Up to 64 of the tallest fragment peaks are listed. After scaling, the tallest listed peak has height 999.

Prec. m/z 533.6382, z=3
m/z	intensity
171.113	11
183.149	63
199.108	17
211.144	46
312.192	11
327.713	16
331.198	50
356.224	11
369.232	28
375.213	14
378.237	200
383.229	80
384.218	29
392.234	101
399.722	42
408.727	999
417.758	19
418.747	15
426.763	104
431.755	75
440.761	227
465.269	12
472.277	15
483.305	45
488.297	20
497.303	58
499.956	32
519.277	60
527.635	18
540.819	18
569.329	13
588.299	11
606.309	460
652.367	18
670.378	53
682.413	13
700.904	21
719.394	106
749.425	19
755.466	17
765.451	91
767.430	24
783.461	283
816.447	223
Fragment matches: [(331.198, "y3"), (519.277, "y5"), (606.309, "y6"), (719.394, "y7"), (816.447, "y8"), (408.727, "y8 2+"), (465.269, "y9 2+"), (700.904, "y13 2+"), (749.425, "y14 2+"), (499.956, "y14 3+"), (199.108, "b2"), (312.192, "b3"), (569.329, "b5"), (670.378, "b6"), (783.461, "b7"), (392.234, "b7 2+"), (440.761, "b8 2+"), (497.303, "b9 2+"), (540.819, "b10 2+"), (588.299, "y6-H2O"), (399.722, "y8-H2O 2+"), (652.367, "b6-H2O"), (765.451, "b7-H2O"), (383.229, "b7-H2O 2+"), (431.755, "b8-H2O 2+"), (488.297, "b9-H2O 2+"), (171.113, "a2"), (755.466, "a7"), (527.635, "p-H2O 3+"), (183.149, "PI-CO internal"), (211.144, "PI internal"), (472.277, "IKET internal"), (682.413, "PIKETL internal")]
Possible identities:
  TPIKETLPISSTPSK - confident, 99%
Modifications: none
Theoretical neutral mass: 1597.8927 Da
Precursor mass error: +0.1 ppm
Share of listed intensity explained: 87%
Bond coverage: 10 of 14
Measured neutral mass: 1597.893 Da
Residues whose order the peaks leave open: K4-E5, S11-T12, P13-K15

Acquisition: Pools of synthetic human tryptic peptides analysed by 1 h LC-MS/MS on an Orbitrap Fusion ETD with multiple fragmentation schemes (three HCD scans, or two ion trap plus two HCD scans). Conditions of this sample: run type: standard. Spectra were acquired by HCD fragmentation. Sample: chemically synthesised peptides.